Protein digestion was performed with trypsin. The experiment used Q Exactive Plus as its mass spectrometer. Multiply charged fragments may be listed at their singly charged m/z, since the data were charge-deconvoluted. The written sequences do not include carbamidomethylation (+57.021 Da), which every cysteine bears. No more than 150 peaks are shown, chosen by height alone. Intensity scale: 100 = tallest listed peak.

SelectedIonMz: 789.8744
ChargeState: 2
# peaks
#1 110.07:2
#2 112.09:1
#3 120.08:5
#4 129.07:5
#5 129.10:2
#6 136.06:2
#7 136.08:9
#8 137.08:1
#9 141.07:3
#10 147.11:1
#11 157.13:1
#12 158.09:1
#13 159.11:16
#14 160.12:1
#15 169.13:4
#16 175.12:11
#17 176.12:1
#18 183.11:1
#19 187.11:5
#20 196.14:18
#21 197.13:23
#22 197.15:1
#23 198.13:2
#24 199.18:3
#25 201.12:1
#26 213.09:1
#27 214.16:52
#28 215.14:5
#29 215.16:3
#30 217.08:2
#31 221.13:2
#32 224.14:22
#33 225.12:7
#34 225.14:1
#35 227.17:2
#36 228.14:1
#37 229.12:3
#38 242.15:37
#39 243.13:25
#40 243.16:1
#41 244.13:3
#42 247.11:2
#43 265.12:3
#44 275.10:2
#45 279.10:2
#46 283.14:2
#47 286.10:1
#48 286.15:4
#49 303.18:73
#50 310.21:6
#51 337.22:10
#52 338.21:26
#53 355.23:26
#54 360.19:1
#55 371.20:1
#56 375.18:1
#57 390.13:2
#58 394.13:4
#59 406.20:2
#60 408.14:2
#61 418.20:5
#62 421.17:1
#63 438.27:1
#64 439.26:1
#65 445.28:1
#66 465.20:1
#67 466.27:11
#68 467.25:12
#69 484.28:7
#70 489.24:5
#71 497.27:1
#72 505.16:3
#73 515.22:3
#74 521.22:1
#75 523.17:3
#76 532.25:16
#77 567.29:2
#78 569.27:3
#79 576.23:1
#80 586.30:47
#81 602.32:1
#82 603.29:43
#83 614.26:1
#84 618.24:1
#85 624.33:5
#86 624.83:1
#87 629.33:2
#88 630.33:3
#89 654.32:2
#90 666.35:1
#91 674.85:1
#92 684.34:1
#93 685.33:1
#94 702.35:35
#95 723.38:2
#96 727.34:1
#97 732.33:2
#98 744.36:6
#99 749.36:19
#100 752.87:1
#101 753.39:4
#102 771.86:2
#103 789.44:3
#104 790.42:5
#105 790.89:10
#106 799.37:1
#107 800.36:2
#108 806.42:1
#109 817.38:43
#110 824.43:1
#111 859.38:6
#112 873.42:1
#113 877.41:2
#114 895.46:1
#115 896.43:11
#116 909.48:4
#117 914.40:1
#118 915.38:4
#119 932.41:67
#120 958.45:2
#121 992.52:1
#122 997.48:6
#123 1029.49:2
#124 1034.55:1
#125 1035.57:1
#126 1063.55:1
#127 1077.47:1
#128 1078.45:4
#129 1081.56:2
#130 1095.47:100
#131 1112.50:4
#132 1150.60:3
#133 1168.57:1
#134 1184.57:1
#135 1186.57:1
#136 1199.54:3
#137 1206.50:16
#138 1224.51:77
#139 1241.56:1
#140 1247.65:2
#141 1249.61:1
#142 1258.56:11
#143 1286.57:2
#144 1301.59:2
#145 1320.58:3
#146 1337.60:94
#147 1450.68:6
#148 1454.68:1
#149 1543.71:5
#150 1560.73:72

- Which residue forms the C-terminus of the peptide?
  Residue: arginine (R).

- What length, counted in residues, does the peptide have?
  Length: 13 residues.

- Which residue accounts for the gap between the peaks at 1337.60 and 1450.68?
  With a residue mass of 113.08, leucine or isoleucine (L/I) matches the gap of 113.08.

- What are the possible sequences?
  QLLEYDDVANDQR
Confidence: 99%

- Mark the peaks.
  175.12 [y1], 303.18 [y2], 418.20 [y3], 532.25 [y4], 603.29 [y5], 702.35 [y6], 817.38 [y7], 932.41 [y8], 1095.47 [y9], 1224.51 [y10], 1337.60 [y11], 1450.68 [y12], 242.15 [b2], 355.23 [b3], 484.28 [b4], 158.09 [y1-NH3], 286.15 [y2-NH3], 515.22 [y4-NH3], 684.34 [y6-H2O], 685.33 [y6-NH3], 799.37 [y7-H2O], 800.36 [y7-NH3], 914.40 [y8-H2O], 915.38 [y8-NH3], 1077.47 [y9-H2O], 1078.45 [y9-NH3], 1206.50 [y10-H2O], 1320.58 [y11-NH3], 224.14 [b2-H2O], 225.12 [b2-NH3], 337.22 [b3-H2O], 338.21 [b3-NH3], 466.27 [b4-H2O], 467.25 [b4-NH3], 629.33 [b5-H2O], 744.36 [b6-H2O], 859.38 [b7-H2O], 958.45 [b8-H2O], 1029.49 [b9-H2O], 1258.56 [b11-H2O], 214.16 [a2], 199.18 [LL-CO internal], 215.14 [LE-CO internal], 227.17 [LL internal], 243.13 [LE internal], 279.10 [YD internal], 390.13 [EYD-H2O internal], 394.13 [YDD internal], 406.20 [LEY internal], 408.14 [EYD internal], 521.22 [LEYD internal], 523.17 [EYDD internal], 112.09 [R-NH3 immonium], 136.08 [Y immonium], 137.08 [Y immonium iso1], 176.12 [y1 iso1], 215.16 [a2 iso1], 225.14 [b2-H2O iso1], 243.16 [b2 iso1]